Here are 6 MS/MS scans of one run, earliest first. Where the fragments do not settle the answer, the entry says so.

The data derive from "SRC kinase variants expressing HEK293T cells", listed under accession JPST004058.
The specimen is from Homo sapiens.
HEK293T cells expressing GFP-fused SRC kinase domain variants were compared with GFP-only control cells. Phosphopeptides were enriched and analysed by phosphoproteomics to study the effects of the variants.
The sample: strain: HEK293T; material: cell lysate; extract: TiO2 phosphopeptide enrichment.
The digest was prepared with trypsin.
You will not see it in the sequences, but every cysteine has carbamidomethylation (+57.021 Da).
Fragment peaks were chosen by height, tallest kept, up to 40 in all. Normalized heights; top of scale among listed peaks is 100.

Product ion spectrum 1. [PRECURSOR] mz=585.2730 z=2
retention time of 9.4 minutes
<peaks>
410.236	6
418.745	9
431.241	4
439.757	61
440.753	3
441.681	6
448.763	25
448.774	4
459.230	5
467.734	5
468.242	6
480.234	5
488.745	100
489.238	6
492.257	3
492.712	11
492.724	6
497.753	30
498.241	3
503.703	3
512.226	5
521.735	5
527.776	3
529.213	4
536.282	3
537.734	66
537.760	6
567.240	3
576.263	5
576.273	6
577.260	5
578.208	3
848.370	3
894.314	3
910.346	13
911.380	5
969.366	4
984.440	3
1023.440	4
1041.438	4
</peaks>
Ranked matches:
1) KGHEY(ph)TNIK (fairly confident)
Modified residues: phosphorylation on Y5
Formula: C48H77N14O18P
Theoretical neutral mass: 1168.5278 Da
Observed mass: 1168.531 Da
Peak assignments:
y7²⁺	492.712
b8-NH3²⁺	503.703
b8²⁺	512.226
p-H3PO4²⁺	536.282
p-H2O²⁺	576.263
b7	910.346
b8	1023.440
y8	1041.438

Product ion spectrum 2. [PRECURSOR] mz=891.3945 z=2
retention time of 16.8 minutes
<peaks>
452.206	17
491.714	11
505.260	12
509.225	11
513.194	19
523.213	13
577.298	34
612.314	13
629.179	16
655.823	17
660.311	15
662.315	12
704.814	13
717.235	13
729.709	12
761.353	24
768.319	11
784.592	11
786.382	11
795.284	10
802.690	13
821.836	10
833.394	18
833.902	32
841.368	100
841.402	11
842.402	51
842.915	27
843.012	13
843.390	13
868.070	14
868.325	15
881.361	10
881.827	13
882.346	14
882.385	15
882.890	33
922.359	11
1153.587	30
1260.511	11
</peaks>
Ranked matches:
1) SEASSS(ph)PPVVTSSSHSR (tentative)
2) S(ph)EASSSPPVVTSSSHSR (doubtful)
3) SEAS(ph)SSPPVVTSSSHSR (doubtful)
4) SEASS(ph)SPPVVTSSSHSR (doubtful)
Observed mass: 1780.774 Da
Peak assignments for the first candidate:
y11²⁺	577.298
b6	629.179
y6	660.311
y7	761.353
p-H3PO4²⁺	842.402
y8-NH3	843.390
p-H2O²⁺	882.385
p-NH3²⁺	882.890
b9	922.359
y11	1153.587

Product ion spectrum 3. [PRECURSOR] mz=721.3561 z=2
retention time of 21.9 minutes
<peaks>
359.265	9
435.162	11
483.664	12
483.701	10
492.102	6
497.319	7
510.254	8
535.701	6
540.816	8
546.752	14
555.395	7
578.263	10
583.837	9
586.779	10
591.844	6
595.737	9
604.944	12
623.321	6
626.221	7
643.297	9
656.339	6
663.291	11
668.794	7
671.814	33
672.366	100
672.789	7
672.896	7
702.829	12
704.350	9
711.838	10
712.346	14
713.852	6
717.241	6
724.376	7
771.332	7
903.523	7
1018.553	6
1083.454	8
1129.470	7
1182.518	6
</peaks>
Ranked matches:
1) RTNS(ph)SSSSPVVLK (tentative)
2) RT(ph)NSSSSSPVVLK (doubtful)
3) RTNSSSSS(ph)PVVLK (doubtful)
4) RTNSS(ph)SSSPVVLK (doubtful)
Observed mass: 1440.698 Da
Peak assignments for the first candidate:
y3	359.265
b8-H2O²⁺	435.162
y5	555.395
b5	626.221
y12²⁺	643.297
p-H3PO4²⁺	672.366
p-H2O²⁺	712.346
y9	903.523
b10	1083.454
b11	1182.518

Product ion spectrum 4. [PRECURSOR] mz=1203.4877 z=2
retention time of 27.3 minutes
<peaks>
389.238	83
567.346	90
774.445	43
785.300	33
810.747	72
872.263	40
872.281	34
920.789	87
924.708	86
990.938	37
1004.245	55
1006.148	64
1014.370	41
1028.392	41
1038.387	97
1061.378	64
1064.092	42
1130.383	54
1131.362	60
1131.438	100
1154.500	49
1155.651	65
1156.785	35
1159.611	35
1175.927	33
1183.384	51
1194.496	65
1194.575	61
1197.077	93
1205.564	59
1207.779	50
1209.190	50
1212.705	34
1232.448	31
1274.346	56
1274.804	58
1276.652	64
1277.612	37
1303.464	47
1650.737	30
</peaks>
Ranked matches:
1) SSSNDSVDEETAESDTS(ph)PVLEK (doubtful)
2) SSSNDSVDEETAES(ph)DTSPVLEK (doubtful)
3) S(ph)SSNDSVDEETAESDTSPVLEK (doubtful)
Observed mass: 2404.961 Da
Peak assignments for the first candidate:
y3	389.238
y5-H2O	567.346
p-H3PO4²⁺	1154.500
p-H2O²⁺	1194.496

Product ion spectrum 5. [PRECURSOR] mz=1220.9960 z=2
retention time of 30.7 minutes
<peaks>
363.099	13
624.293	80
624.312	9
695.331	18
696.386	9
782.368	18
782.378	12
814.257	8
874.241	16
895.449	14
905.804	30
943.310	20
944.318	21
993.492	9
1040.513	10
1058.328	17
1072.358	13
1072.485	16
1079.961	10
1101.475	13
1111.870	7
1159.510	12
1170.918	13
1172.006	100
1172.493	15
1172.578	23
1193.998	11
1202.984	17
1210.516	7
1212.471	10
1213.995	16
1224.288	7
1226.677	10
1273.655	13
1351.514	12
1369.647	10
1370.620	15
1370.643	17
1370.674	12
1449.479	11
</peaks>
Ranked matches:
1) CSDNSSYEEPLS(ph)PISASSSTSR (fairly confident)
Modified residues: phosphorylation on S12
Formula: C94H150N27O45PS
Theoretical neutral mass: 2439.9737 Da
Observed mass: 2439.977 Da
Peak assignments:
b3	363.099
y6	624.293
y7	695.331
y8	782.368
b7	814.257
y9	895.449
b8	943.310
b8 M+1	944.318
b9	1072.358
y11	1159.510
p-H3PO4²⁺	1172.006
p-NH3²⁺	1212.471
b12-H3PO4	1351.514
y13	1369.647
y13 M+1	1370.643
b12	1449.479

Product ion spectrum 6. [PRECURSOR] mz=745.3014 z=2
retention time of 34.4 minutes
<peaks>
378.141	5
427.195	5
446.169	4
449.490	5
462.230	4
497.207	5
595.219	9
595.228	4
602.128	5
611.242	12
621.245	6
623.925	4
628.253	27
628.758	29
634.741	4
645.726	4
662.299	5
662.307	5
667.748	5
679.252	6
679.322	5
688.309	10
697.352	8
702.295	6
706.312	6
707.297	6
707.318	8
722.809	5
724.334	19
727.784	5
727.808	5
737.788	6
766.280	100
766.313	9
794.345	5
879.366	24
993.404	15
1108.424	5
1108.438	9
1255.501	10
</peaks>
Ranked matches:
1) SFFDNISCDDNR (confident)
Modified residues: only the fixed ones
Formula: C61H88N18O24S
Theoretical neutral mass: 1488.5940 Da
Observed mass: 1488.588 Da
Peak assignments:
b4	497.207
b5	611.242
y10²⁺	628.253
y10²⁺ M+1	628.758
y5	679.252
b6-H2O	706.312
b6-NH3	707.297
b6	724.334
y6	766.280
b7-NH3	794.345
y7	879.366
y8	993.404
y9	1108.438
y10	1255.501